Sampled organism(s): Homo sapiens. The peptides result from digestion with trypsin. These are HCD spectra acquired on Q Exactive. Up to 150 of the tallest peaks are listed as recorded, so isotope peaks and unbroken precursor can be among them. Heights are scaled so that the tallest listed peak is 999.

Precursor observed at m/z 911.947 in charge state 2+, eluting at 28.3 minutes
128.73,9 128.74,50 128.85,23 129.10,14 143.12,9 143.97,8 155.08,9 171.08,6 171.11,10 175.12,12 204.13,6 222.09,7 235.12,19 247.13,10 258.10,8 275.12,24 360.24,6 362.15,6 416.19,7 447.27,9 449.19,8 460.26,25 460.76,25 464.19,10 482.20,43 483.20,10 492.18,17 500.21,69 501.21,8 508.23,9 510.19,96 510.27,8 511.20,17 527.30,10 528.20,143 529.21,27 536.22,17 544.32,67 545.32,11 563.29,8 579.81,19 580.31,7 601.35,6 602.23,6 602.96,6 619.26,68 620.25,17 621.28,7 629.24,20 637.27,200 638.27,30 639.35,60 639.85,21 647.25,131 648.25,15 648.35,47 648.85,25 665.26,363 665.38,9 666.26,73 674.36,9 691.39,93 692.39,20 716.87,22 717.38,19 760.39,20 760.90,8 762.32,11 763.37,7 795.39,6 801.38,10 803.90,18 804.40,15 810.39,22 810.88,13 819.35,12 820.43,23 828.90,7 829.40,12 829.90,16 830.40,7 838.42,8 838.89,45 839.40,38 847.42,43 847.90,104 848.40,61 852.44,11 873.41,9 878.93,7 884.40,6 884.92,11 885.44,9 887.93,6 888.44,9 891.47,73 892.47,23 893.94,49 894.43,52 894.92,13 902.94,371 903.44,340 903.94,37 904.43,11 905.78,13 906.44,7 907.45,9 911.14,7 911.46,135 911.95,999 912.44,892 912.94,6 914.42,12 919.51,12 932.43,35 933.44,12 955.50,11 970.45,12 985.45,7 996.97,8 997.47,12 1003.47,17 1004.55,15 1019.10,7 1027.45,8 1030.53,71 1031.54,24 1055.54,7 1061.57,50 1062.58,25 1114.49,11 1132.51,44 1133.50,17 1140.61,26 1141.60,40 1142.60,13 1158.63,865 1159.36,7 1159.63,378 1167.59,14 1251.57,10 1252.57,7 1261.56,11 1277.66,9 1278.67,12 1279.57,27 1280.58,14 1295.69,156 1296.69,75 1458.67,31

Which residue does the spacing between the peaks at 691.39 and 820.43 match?
For a gap of 129.04, the match is glutamate (E), with residue mass 129.04.

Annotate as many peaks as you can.
129.10 -> y1-H2O, 143.12 -> int. GI-CO, 155.08 -> int. PG, 171.11 -> int. GI, 204.13 -> y2, 235.12 -> int. HP, 247.13 -> int. HH-CO, 275.12 -> int. HH, 360.24 -> y3, 362.15 -> int. SHH, 447.27 -> y4, 449.19 -> int. SSHH, 500.21 -> a5, 501.21 -> a5 M+1, 510.19 -> b5-H2O, 511.20 -> b5-H2O M+1, 527.30 -> y5-NH3, 528.20 -> b5, 529.21 -> b5 M+1, 544.32 -> y5, 545.32 -> y5 M+1, 579.81 -> y11^2, 580.31 -> y11^2 M+1, 637.27 -> a6, 638.27 -> a6 M+1, 639.35 -> y12-H2O^2, 639.85 -> y12-H2O^2 M+1, 647.25 -> b6-H2O, 648.25 -> b6-H2O M+1, 648.35 -> y12^2, 648.85 -> y12^2 M+1, 665.26 -> b6, 666.26 -> b6 M+1, 674.36 -> y6-NH3, 691.39 -> y6, 692.39 -> y6 M+1, 716.87 -> y13^2, 717.38 -> y13^2 M+1, 760.39 -> y14^2, 760.90 -> y14^2 M+1, 762.32 -> b7, 795.39 -> y15-NH3^2, 801.38 -> b15-H2O^2, 803.90 -> y15^2, 804.40 -> y15^2 M+1, 810.39 -> b15^2, 810.88 -> b15^2 M+1, 820.43 -> y7, 829.90 -> b16-H2O^2, 830.40 -> b16-H2O^2 M+1, 838.42 -> y16-H2O^2, 838.89 -> b16^2, 839.40 -> b16^2 M+1, 847.42 -> y16^2, 891.47 -> y8, 892.47 -> y8 M+1, 902.94 -> precursor-H2O^2, 903.44 -> precursor-H2O^2 M+1, 903.94 -> precursor-H2O^2 M+2, 904.43 -> a9, 911.95 -> precursor^2, 912.44 -> precursor^2 M+1, 914.42 -> b9-H2O, 932.43 -> b9, 985.45 -> b10-H2O, 1003.47 -> b10, 1004.55 -> y9, 1061.57 -> y10, 1062.58 -> y10 M+1, 1114.49 -> b11-H2O, 1132.51 -> b11, 1140.61 -> y11-H2O, 1141.60 -> y11-NH3, 1142.60 -> y11-NH3 M+1, 1158.63 -> y11, 1159.63 -> y11 M+1, 1261.56 -> b12-H2O, 1277.66 -> y12-H2O, 1278.67 -> y12-NH3, 1279.57 -> b12, 1280.58 -> b12 M+1, 1295.69 -> y12, 1296.69 -> y12 M+1

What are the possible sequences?
ESSSHHPGIAEFPSRGK
P(correct): 0.99
Other candidates: none in contention

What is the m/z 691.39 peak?
The annotation at m/z 691.39 is y6, which stands for the last 6 residues (FPSRGK), charge 1+.